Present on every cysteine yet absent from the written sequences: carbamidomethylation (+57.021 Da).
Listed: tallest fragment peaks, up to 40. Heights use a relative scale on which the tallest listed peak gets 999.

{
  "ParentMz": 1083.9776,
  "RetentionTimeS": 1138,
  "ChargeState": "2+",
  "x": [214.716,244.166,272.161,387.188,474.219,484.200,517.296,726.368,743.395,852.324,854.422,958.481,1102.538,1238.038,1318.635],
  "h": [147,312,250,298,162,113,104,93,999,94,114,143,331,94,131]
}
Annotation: 743.395 y6, 1102.538 y10, 244.166 a2, 387.188 b3, 272.161 b2, 474.219 b4, 958.481 y8, 854.422 y7-NH3, 517.296 y4, 726.368 y6-NH3
Putative peptide: K[Lactyl]ADSCTNSEGSSQPEEQLK (tentative)
Observed mass: 2165.941 Da

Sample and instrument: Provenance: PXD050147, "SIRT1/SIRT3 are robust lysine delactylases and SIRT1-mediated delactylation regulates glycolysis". The biological material was derived from Homo sapiens. Experimental condition: strain: HepG2; material: cells; health: hepatoblastoma; genotype: SIRT1 knockout; extract: lysine lactylation peptide enrichment (pan anti-Kla). Digestion enzyme: trypsin. MS2 spectra: HCD, acquired on Q Exactive HF.